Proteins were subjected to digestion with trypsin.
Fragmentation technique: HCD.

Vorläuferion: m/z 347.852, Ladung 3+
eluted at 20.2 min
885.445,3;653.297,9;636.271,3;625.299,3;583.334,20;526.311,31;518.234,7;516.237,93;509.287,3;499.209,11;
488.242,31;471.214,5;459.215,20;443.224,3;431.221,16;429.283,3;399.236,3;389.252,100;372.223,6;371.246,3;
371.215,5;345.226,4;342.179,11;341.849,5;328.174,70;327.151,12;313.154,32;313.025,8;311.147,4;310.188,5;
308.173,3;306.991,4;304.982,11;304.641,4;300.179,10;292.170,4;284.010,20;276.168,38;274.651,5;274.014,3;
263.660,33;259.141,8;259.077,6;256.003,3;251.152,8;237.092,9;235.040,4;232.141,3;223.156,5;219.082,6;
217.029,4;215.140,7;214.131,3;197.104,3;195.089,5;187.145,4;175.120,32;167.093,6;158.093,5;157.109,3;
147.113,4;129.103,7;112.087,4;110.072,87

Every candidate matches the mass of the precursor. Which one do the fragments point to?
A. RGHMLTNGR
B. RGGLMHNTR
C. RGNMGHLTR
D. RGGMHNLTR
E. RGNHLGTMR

C

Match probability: 0.99
Fragment annotation: 110.072: imm H | 112.087: imm R-NH3 | 157.109: y1-H2O | 158.093: y1-NH3 | 167.093: internal-GH-CO | 175.120: y1 | 187.145: internal-LT-CO | 195.089: internal-GH | 197.104: b2-NH3 | 214.131: b2 | 215.140: internal-LT | 223.156: internal-HL-CO | 251.152: internal-HL | 259.141: y2-NH3 | 263.660: y4(2+) | 276.168: y2 | 292.170: y5(2+) | 300.179: a3 | 308.173: internal-GHL | 311.147: b3-NH3 | 327.151: b6(2+) | 328.174: b3 | 341.849: prec-H2O(3+) | 342.179: prec-NH3(3+) | 371.246: y3-H2O | 372.223: y3-NH3 | 389.252: y3 | 431.221: a4 | 443.224: y8(2+) | 459.215: b4 | 488.242: a5 | 499.209: b5-NH3 | 509.287: y4-NH3 | 516.237: b5 | 526.311: y4 | 583.334: y5 | 625.299: a6 | 636.271: b6-NH3 | 653.297: b6 | 885.445: y8